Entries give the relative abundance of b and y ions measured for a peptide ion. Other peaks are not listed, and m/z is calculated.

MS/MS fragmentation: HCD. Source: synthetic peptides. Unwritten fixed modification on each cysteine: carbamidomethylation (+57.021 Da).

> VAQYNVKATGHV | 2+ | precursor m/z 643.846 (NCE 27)
171.113 ; intensité 290 <b2>
255.145 ; intensité 180 <y2>
299.171 ; intensité 529 <b3>
312.167 ; intensité 140 <y3>
413.214 ; intensité 110 <y4>
462.235 ; intensité 100 <b4>
484.251 ; intensité 260 <y5>
494.764 ; intensité 100 <y9^2+>
558.793 ; intensité 629 <y10^2+>
576.278 ; intensité 100 <b5>
585.307 ; intensité 440 <b11^2+>
594.312 ; intensité 999 <y11^2+>
612.346 ; intensité 390 <y6>
675.346 ; intensité 130 <b6>
711.415 ; intensité 150 <y7>
825.458 ; intensité 400 <y8>
874.478 ; intensité 50 <b8>
975.526 ; intensité 40 <b9>
988.521 ; intensité 500 <y9>
1032.547 ; intensité 100 <b10>
1116.580 ; intensité 110 <y10>
1187.617 ; intensité 30 <y11>

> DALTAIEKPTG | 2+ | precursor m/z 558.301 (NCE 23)
177.087 ; intensité 20 <y2>
187.071 ; intensité 420 <b2>
274.140 ; intensité 410 <y3>
300.155 ; intensité 629 <b3>
358.203 ; intensité 10 <y7^2+>
401.203 ; intensité 509 <b4>
402.235 ; intensité 240 <y4>
408.727 ; intensité 140 <y8^2+>
465.269 ; intensité 270 <y9^2+>
470.261 ; intensité 10 <b9^2+>
472.240 ; intensité 290 <b5>
520.785 ; intensité 20 <b10^2+>
531.277 ; intensité 519 <y5>
585.324 ; intensité 210 <b6>
644.361 ; intensité 779 <y6>
714.367 ; intensité 110 <b7>
715.398 ; intensité 879 <y7>
816.446 ; intensité 999 <y8>
842.462 ; intensité 50 <b8>
929.530 ; intensité 90 <y9>

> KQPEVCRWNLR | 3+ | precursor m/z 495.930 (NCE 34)
175.119 ; intensité 90 <y1>
257.161 ; intensité 40 <b2>
288.203 ; intensité 10 <y2>
402.246 ; intensité 10 <y3>
452.732 ; intensité 20 <y6^2+>
502.266 ; intensité 90 <y7^2+>
566.788 ; intensité 40 <y8^2+>
588.325 ; intensité 30 <y4>
615.314 ; intensité 999 <y9^2+>
679.343 ; intensité 130 <y10^2+>

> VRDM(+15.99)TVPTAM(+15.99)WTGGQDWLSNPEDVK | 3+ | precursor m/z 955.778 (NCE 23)
147.113 ; intensité 77 <y1>
246.181 ; intensité 77 <y2>
587.304 ; intensité 692 <y5>
701.346 ; intensité 230 <y6>
711.331 ; intensité 77 <b12^2+>
718.355 ; intensité 999 <b6>
773.363 ; intensité 77 <y14^2+>
788.378 ; intensité 615 <y7>
901.463 ; intensité 307 <y8>
916.456 ; intensité 77 <b8>
987.493 ; intensité 230 <b9>
1074.489 ; intensité 154 <y19^2+>
1087.542 ; intensité 154 <y9>
1134.528 ; intensité 307 <b10>
1202.569 ; intensité 230 <y10>
1320.608 ; intensité 77 <b11>
1387.649 ; intensité 77 <y12>
1444.670 ; intensité 307 <y13>
1545.718 ; intensité 154 <y14>